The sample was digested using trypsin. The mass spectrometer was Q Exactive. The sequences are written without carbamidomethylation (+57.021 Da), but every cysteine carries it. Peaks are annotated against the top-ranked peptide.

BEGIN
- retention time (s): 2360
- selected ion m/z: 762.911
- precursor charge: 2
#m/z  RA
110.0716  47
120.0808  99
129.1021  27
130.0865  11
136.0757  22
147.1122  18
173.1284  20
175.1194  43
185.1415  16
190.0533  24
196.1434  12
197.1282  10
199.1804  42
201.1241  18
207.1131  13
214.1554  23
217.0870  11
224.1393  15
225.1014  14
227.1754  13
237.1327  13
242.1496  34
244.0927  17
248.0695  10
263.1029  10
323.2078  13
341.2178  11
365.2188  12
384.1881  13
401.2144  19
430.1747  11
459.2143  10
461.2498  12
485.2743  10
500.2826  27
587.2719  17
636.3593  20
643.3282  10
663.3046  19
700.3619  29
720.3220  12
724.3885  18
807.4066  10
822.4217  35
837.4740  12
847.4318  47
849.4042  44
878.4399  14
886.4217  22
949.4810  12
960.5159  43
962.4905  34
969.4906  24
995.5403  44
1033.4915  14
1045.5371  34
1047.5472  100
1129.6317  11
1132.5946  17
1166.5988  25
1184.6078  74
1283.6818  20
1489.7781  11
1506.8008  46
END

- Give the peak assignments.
  175.1194: y1, 401.2144: y3, 500.2826: y4, 700.3619: y6, 847.4318: y7, 960.5159: y8, 1047.5472: y9, 1184.6078: y10, 1283.6818: y11, 242.1496: b2, 341.2178: b3, 384.1881: y3-NH3, 1166.5988: y10-H2O, 224.1393: b2-H2O, 323.2078: b3-H2O, 461.2498: b4-NH3, 214.1554: a2, 173.1284: internal-SL-CO, 197.1282: internal-VP, 201.1241: internal-SL, 237.1327: internal-VH, 110.0716: H immonium, 120.0808: F immonium

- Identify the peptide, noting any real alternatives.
  1. QLVHSLFAEVPER - very high, 99%